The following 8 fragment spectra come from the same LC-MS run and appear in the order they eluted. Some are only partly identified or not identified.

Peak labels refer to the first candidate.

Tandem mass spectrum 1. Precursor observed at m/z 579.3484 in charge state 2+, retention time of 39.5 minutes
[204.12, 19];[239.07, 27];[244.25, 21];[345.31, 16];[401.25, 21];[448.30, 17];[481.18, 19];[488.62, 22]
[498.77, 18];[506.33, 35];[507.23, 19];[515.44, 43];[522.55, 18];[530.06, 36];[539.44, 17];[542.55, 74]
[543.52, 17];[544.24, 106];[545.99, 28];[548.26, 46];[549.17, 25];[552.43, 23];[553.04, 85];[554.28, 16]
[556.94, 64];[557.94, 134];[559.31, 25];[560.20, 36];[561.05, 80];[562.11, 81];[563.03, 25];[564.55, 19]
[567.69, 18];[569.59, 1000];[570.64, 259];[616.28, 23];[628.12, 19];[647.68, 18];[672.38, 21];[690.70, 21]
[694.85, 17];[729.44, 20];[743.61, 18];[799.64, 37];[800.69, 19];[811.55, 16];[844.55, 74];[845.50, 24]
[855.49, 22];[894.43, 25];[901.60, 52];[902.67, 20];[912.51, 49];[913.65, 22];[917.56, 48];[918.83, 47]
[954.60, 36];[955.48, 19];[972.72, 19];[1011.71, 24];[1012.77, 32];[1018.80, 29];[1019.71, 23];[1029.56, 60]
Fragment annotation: -
Leading candidate: unidentified
Neutral mass: 1156.682 Da

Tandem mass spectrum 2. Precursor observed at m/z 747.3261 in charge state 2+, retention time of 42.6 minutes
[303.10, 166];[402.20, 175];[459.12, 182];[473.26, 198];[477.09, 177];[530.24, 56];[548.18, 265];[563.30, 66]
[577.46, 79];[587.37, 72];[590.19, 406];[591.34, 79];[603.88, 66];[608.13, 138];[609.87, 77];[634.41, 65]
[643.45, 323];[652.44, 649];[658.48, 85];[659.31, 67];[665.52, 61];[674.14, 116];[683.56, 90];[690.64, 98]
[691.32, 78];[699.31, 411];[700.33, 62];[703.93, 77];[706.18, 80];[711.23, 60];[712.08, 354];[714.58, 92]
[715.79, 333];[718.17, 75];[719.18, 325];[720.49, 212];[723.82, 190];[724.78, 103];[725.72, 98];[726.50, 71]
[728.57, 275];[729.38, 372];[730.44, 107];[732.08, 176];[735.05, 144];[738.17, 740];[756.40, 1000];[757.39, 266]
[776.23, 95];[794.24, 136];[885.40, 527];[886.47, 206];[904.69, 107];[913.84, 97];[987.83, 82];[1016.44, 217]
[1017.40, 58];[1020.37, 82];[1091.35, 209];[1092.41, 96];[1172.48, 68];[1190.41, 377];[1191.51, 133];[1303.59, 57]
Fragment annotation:
| m/z | ion |
|---|---|
| 303.10 | y2+ |
| 402.20 | y3+ |
| 473.26 | y4+ |
| 643.45 | y12-H2O++ |
| 652.44 | y12++ |
| 699.31 | y6+ |
| 700.33 | y6+ iso1 |
| 756.40 | y7+ |
| 757.39 | y7+ iso1 |
| 885.40 | y8+ |
| 886.47 | y8+ iso1 |
| 1016.44 | y9+ |
| 1017.40 | y9+ iso1 |
| 1092.41 | b10+ |
| 1303.59 | y12+ |
Leading candidate: [+43.0058]-M[+15.9949]EGTMEGPEAVQR (likely); else [+43.0058]-MEGTM[+15.9949]EGPEAVQR (unlikely)
Neutral mass: 1492.638 Da

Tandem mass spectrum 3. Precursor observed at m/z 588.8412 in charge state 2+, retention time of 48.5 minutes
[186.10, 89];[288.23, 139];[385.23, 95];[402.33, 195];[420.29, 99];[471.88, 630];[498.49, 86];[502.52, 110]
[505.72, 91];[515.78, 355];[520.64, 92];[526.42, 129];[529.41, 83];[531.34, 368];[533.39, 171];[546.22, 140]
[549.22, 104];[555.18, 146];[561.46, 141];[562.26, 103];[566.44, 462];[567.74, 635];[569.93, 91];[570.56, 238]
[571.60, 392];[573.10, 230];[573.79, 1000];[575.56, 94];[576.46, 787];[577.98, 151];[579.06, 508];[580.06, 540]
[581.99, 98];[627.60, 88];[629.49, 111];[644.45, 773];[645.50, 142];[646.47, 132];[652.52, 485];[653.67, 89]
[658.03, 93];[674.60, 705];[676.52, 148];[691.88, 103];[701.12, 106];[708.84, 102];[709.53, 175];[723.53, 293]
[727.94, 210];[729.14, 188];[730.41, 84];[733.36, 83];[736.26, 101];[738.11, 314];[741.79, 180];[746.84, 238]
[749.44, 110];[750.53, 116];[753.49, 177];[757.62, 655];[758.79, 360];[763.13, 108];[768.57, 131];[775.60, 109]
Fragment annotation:
| m/z | ion |
|---|---|
| 288.23 | y2+ |
| 402.33 | y3+ or b3-H2O+ |
| 420.29 | b3+ |
| 471.88 | y7++ |
| 531.34 | y4+ |
| 533.39 | b4+ |
| 580.06 | precursor-H2O++ |
| 629.49 | b5-NH3+ |
| 644.45 | y5+ |
| 645.50 | y5+ iso1 |
| 757.62 | y6+ |
| 758.79 | y6+ iso1 |
| 775.60 | b6+ |
Leading candidate: FSK[+57.0215]ILENLR (probable)
Molecular formula: C53H89N15O15
Explained intensity: 28%
Cleavages seen: 6 of 8
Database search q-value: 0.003
Neutral mass: 1175.668 Da

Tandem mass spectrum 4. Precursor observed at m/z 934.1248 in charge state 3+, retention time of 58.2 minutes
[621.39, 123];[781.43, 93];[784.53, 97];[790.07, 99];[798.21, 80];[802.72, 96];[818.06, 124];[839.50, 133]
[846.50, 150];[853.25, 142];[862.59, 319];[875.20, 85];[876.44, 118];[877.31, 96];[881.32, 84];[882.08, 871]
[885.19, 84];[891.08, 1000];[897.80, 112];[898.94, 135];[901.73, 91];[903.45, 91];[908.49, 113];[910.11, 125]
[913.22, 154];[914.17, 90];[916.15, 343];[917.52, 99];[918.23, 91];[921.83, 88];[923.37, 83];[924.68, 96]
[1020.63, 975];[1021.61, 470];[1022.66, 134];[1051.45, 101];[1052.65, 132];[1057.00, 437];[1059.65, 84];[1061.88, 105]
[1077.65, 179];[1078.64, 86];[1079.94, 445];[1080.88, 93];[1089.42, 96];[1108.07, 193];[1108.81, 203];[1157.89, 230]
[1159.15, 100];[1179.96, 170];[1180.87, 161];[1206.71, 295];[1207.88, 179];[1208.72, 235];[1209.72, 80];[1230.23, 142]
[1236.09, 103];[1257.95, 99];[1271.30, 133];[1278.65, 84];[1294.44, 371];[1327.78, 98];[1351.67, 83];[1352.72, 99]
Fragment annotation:
| m/z | ion |
|---|---|
| 798.21 | b15++ |
| 882.08 | b16-H2O++ or y24+++ |
| 891.08 | b16++ |
| 908.49 | b9+ |
| 923.37 | y9+ |
| 1020.63 | y10+ |
| 1021.61 | y10+ iso1 |
| 1079.94 | y19++ |
| 1108.81 | y20++ |
| 1206.71 | y11+ |
| 1207.88 | y11+ iso1 |
| 1208.72 | y22++ |
| 1271.30 | b24++ |
| 1294.44 | b12+ |
| 1327.78 | b25++ |
| 1351.67 | b13+ |
Leading candidate: GVEVTVGHEQEEGGK[+58.0055]WPYAGTAEAIK (unlikely)
Neutral mass: 2799.353 Da

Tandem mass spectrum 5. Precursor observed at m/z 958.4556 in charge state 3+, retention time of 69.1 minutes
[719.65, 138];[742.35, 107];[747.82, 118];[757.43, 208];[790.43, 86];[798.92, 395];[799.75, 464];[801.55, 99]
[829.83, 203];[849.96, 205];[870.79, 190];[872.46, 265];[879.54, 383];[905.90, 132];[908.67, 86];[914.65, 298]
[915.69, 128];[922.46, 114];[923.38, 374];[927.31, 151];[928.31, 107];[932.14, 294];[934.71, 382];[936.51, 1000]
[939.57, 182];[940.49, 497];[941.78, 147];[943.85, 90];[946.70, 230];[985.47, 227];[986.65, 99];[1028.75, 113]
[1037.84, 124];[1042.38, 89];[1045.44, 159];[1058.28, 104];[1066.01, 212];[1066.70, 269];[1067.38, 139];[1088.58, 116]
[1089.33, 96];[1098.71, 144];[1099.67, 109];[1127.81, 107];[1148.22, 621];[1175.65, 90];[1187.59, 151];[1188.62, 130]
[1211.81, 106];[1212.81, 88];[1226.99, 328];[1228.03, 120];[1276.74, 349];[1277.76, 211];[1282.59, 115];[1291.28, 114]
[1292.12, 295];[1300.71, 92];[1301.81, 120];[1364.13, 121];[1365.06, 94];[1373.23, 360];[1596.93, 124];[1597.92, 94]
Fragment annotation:
| m/z | ion |
|---|---|
| 742.35 | b6+ |
| 757.43 | y7+ |
| 798.92 | y14++ |
| 872.46 | y8+ |
| 879.54 | b15-H2O++ |
| 923.38 | y16++ |
| 985.47 | y9+ |
| 986.65 | y9+ iso1 |
| 1066.70 | y19++ |
| 1098.71 | y10+ |
| 1099.67 | y10+ iso1 |
| 1127.81 | b19++ |
| 1148.22 | y20++ |
| 1211.81 | y11+ |
| 1212.81 | y11+ iso1 |
| 1226.99 | y22++ |
| 1364.13 | b24++ or y24-H2O++ |
| 1373.23 | y24++ |
| 1596.93 | y14+ |
| 1597.92 | y14+ iso1 |
Leading candidate: KYESAYGTQ[+0.9840]FTPC[+57.0215]QLLLDHANNSSK (unlikely); else KYESAYGTQFTPC[+57.0215]Q[+0.9840]LLLDHANNSSK (unlikely); else KYESAYGTQFTPC[+57.0215]QLLLDHANNSSK with an M+1 precursor (unlikely)
Neutral mass: 2872.345 Da

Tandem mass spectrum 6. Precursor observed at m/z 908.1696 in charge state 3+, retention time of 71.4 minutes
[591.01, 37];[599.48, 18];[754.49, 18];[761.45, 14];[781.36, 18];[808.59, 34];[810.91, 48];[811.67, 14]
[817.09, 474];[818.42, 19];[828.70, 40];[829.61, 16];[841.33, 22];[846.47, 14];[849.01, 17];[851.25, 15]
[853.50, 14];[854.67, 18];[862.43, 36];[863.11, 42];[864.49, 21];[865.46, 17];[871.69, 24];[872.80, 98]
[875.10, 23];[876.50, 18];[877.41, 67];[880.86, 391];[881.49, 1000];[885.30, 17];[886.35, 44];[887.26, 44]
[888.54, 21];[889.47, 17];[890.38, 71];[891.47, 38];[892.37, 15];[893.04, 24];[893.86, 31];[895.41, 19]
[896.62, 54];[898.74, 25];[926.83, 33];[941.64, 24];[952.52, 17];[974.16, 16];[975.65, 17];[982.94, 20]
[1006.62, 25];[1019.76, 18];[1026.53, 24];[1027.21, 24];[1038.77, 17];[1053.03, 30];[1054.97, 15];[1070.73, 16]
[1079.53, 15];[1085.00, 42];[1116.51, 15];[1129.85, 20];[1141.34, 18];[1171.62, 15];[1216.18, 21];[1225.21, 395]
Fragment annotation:
| m/z | ion |
|---|---|
| 817.09 | y22+++ |
| 828.70 | y7+ |
| 829.61 | y7+ iso1 |
| 863.11 | y15++ |
| 941.64 | y8+ |
| 1027.21 | y18++ |
| 1225.21 | y22++ |
Leading candidate: C[+57.0215]IPALDSLKPAN[+0.9840]EDQKIGIEIIKR (possible); else C[+57.0215]IPALDSLKPANEDQ[+0.9840]KIGIEIIKR (unlikely)
Neutral mass: 2721.487 Da

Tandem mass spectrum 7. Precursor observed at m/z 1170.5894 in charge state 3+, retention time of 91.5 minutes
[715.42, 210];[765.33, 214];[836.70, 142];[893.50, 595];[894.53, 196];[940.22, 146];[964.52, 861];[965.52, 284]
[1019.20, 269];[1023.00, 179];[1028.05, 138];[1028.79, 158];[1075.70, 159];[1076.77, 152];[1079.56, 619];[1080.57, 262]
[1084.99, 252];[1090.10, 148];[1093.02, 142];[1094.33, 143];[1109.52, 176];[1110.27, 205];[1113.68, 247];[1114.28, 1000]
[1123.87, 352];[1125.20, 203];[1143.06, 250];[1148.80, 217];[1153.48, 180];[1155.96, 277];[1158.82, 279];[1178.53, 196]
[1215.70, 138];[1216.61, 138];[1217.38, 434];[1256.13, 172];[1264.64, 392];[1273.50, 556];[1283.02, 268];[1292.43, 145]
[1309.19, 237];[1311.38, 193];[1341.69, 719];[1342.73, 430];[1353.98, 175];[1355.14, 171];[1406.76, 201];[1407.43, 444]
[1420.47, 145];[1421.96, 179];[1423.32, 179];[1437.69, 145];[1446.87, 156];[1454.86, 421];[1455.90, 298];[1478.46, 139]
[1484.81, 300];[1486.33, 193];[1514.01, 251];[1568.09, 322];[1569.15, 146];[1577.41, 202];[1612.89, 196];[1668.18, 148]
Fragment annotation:
| m/z | ion |
|---|---|
| 765.33 | y6+ |
| 893.50 | y8+ |
| 894.53 | y8+ iso1 |
| 940.22 | y17++ |
| 964.52 | y9+ |
| 965.52 | y9+ iso1 |
| 1028.79 | b18++ |
| 1079.56 | y10+ |
| 1080.57 | y10+ iso1 |
| 1178.53 | y11+ |
| 1273.50 | b22++ or y23-H2O++ |
| 1309.19 | b23++ |
| 1341.69 | y12+ |
| 1342.73 | y12+ iso1 |
| 1420.47 | y25++ |
| 1437.69 | b26++ or y13-NH3+ |
| 1454.86 | y13+ |
| 1455.90 | y13+ iso1 |
| 1484.81 | y26++ |
| 1577.41 | y28++ |
Leading candidate: EVKQGEEFEQKIGQ[+0.9840]PTLLLYVDAGAETMTQR (possible); else EVKQGEEFEQ[+0.9840]KIGQPTLLLYVDAGAETMTQR (unlikely); else EVKQ[+0.9840]GEEFEQKIGQPTLLLYVDAGAETMTQR (unlikely)
Neutral mass: 3508.746 Da

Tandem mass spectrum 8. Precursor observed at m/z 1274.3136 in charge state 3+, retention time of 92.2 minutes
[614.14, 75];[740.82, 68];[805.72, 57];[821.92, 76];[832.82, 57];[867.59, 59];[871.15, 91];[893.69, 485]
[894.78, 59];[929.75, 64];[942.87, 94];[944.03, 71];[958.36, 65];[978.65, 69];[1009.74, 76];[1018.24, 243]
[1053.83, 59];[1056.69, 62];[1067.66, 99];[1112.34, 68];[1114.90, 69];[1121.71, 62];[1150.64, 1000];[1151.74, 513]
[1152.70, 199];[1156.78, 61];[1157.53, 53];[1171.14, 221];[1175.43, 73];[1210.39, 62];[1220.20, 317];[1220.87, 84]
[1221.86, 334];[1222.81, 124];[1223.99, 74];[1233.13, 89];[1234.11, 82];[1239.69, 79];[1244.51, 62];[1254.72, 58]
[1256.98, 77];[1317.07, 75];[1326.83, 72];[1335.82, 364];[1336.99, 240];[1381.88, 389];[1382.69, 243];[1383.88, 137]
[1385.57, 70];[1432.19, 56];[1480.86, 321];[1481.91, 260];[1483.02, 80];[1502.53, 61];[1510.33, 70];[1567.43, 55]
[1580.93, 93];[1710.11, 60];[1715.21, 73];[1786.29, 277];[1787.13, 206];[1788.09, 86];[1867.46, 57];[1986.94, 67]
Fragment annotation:
| m/z | ion |
|---|---|
| 893.69 | b16++ |
| 942.87 | b8+ |
| 944.03 | b8+ iso1 |
| 1018.24 | y19++ |
| 1053.83 | y9+ |
| 1056.69 | b20++ |
| 1067.66 | y20++ or b30+++ |
| 1112.34 | b21-H2O++ |
| 1150.64 | y10+ |
| 1151.74 | y10+ iso1 |
| 1220.20 | b23++ |
| 1221.86 | y11+ |
| 1222.81 | y11+ iso1 |
| 1317.07 | b11+ |
| 1326.83 | b25-H2O++ |
| 1335.82 | b25++ |
| 1381.88 | y12+ |
| 1382.69 | y12+ iso1 |
| 1480.86 | y13+ |
| 1481.91 | y13+ iso1 |
| 1786.29 | b16+ |
| 1787.13 | b16+ iso1 |
Leading candidate: KKC[+57.0215]LGELIC[+57.0215]TLNAANVPAGTEVVC[+57.0215]APPTAYIDFAR with an M+1 precursor (likely)
Neutral mass: 3819.919 Da (M+1 peak)

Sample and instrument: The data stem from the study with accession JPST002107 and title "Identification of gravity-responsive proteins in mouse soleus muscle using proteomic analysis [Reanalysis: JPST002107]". This one is from Mus musculus. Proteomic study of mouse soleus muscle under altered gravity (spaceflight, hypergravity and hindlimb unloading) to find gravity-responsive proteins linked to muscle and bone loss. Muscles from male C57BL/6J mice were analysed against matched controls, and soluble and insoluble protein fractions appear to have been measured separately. Soleus muscle proteins, apparently split into soluble and insoluble fractions, tryptic digestion, LC-MS/MS data-dependent acquisition on LTQ Orbitrap Elite; Mascot search against UniProt, 1% FDR; label-free quantification in Progenesis. Enzyme used for proteolysis: trypsin. Instrument used: LTQ Orbitrap Elite. Fragmentation used: CID. Expect fragment mass errors of up to 0.5 m/z.